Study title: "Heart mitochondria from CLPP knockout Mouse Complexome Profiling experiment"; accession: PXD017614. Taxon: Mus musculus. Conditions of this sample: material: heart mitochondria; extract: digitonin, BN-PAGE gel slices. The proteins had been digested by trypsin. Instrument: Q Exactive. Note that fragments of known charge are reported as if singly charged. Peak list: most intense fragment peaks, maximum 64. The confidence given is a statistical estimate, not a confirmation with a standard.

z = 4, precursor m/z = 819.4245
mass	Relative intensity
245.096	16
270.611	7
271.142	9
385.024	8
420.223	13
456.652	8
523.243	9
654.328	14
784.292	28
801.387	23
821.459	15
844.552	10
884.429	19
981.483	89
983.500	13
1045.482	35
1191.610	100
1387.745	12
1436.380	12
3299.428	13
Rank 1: KYAHM[Oxidation]VDVGQVGVNVPIPVPLPM[Oxidation]FSFTGSR, probability 0.60
Measured neutral mass: 3273.669 Da
Peak annotations:
m/z 271.14: int GVN
m/z 420.22: y4
m/z 523.24: y9²⁺
m/z 654.33: y6
m/z 801.39: y7
m/z 884.43: y8-CH4SO
m/z 981.48: y9-CH4SO
m/z 1045.48: y9
m/z 1387.75: y13-CH4SO